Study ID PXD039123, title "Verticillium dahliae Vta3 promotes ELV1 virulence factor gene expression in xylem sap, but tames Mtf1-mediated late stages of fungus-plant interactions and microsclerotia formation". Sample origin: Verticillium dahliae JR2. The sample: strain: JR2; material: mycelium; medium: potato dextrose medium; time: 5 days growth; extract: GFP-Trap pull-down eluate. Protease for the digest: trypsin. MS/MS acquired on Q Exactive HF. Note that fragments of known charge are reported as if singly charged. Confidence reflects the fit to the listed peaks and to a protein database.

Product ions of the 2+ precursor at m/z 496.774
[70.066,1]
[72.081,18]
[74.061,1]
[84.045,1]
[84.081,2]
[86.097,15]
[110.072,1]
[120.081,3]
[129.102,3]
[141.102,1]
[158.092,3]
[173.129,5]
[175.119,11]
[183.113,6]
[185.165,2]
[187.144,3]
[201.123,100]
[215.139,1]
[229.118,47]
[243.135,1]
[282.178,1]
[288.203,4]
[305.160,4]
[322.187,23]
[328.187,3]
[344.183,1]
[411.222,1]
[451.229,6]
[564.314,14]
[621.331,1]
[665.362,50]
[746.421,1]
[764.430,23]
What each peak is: y1 +R (175.12), y2 +F (322.19), y3 +E (451.23), y4 +I (564.31), y5 +T (665.36), y6 +V (764.43), b2 +DL (229.12), b3 +V (328.19), y1-NH3 (158.09), y2-NH3 (305.16), y6-H2O (746.42), b4-H2O (411.22), a2 (201.12), int(TI-CO) (187.14), int(TI) (215.14), int(IE) (243.14), int(TIE) (344.18), Imm-V (72.08), Imm-T (74.06), Imm-E-H2O (84.05), Imm-L/I (86.10), Imm-F (120.08)
Peptide: DLVTIEFR
Probability correct: 99%
Elemental formula: C45H73N11O14
Matched intensity: 92%
Bonds covered: 6 of 7
Observed mass: 991.533 Da